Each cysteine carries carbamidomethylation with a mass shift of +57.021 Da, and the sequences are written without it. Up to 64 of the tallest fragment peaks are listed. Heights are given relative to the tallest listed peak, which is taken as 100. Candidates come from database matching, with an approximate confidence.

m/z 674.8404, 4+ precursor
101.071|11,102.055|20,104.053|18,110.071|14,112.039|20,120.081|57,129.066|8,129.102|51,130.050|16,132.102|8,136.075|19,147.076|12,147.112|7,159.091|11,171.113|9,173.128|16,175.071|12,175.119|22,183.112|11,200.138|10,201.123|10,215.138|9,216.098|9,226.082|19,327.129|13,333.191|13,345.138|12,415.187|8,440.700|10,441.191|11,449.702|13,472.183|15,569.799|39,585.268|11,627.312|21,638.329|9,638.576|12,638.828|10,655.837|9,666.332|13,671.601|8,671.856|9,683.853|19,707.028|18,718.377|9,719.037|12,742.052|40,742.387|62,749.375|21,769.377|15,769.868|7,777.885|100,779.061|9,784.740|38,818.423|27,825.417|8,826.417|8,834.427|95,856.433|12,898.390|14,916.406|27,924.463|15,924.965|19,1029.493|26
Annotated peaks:
y(1) +R 175.119
y(8)^2 569.799
y(9)^2 +D 627.312
y(10)^2 +I 683.853
y(11)^2 +M 749.375
y(12)^2 +G 777.885
y(13)^2 +I 834.427
y(17)^3 718.377
y(18)^3 +A 742.052
y(19)^3 +Q 784.740
y(20)^3 +T 818.423
y(21)^3 +N 856.433
b(1) +[Acetyl]-S 130.050
b(3) +NT 345.138
b(8) 916.406
b(9) +I 1029.493
y(12)-NH3^2 769.377
y(13)-H2O^2 825.417
b(2)-H2O 226.082
b(3)-H2O 327.129
b(8)-H2O 898.390
b(8)-H2O^2 449.702
a(1) 102.055
a(2) 216.098
int IG 171.113
int SI-CO 173.128
int SI-H2O 183.112
int SI 201.123
Imm-Q 101.071
Imm-M 104.053
Imm-H 110.071
Imm-F 120.081
Imm-Y 136.075
y(18)^3 isotope 742.387
Top hit: [Acetyl]-SNTQAERSIIGMIDMFHKYTRR, firm
Molecular formula: C115H186N36O35S2
Share of listed intensity explained: 70%
Cleavages seen: 13 of 21
Protein match: Protein S100-A7 (S100A7, P31151)
Precursor neutral mass: 2695.332 Da
Residues the ladder does not order: E6-S8, M15-R21

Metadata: Biological source: Homo sapiens. Proteins were digested with trypsin. How were the ions fragmented? By HCD.